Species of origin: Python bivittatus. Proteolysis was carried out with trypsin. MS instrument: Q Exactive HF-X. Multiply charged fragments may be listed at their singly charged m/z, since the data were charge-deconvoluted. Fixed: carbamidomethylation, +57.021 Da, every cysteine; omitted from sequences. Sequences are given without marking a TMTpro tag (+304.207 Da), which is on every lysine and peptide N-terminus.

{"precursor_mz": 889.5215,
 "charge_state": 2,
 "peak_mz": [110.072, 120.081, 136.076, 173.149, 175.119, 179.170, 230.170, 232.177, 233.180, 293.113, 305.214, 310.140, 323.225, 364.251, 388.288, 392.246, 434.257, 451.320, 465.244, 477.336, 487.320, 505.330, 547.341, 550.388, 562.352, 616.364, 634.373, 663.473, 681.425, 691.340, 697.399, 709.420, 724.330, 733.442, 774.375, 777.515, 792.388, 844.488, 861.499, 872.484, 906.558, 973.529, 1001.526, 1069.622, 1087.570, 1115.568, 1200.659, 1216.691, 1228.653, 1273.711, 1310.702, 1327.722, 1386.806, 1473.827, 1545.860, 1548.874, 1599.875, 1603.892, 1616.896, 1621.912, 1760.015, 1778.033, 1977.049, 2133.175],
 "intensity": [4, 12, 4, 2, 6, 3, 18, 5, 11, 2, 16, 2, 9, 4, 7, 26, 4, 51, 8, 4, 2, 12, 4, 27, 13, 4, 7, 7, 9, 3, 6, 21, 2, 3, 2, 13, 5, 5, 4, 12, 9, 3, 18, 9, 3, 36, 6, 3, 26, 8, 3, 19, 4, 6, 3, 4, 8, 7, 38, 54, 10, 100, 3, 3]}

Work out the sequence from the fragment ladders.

The precursor is at m/z 889.5215, its charge is 2+, and its neutral mass is 1777.028 Da.

The y-ion series, read from the C-terminus, with a start of 19.018 (water plus a proton):
y1 451.320: +432.302 = K(+304.21)
y2 550.388: +99.068 = V
y3 663.473: +113.085 = L/I
y4 777.515: +114.042 = N
y5 906.558: +129.043 = E
y6 1069.622: +163.064 = Y
y7 1216.691: +147.069 = F
y8 1273.711: +57.020 = G
y9 1386.806: +113.095 = L/I
Delta mass, final y ion to intact peptide (MH+): 391.23 = S with the terminal +304.21

Reading from the N-terminal end, the b series starts at a proton (1.007):
b1 392.246: +391.239 = S with the terminal +304.21
b2 505.330: +113.084 = L/I
b3 562.352: +57.022 = G
b4 709.420: +147.068 = F
b5 872.484: +163.064 = Y
b6 1001.526: +129.042 = E
b7 1115.568: +114.042 = N
b8 1228.653: +113.085 = L/I
b9 1327.722: +99.069 = V
Last b -> MH+ - H2O (whole peptide): 432.30 = K(+304.21)

With a calculated mass of 1777.027 Da, SLGFYENIVK is the matched peptide. These steps cannot tell L from I.

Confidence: secure
Peak labels:
imm. F	120.081
imm. Y	136.076
YE internal	293.113
cleaved tag	305.214
a1	364.251
b1	392.246
y1	451.320
a2	477.336
b2-H2O	487.320
b2	505.330
y2	550.388
b3	562.352
y3	663.473
a4	681.425
b4	709.420
y4	777.515
a5	844.488
b5	872.484
y5	906.558
a6	973.529
b6	1001.526
y6	1069.622
a7	1087.570
b7	1115.568
a8	1200.659
y7	1216.691
b8	1228.653
y8	1273.711
b9-NH3	1310.702
b9	1327.722
y9	1386.806
precursor	1778.033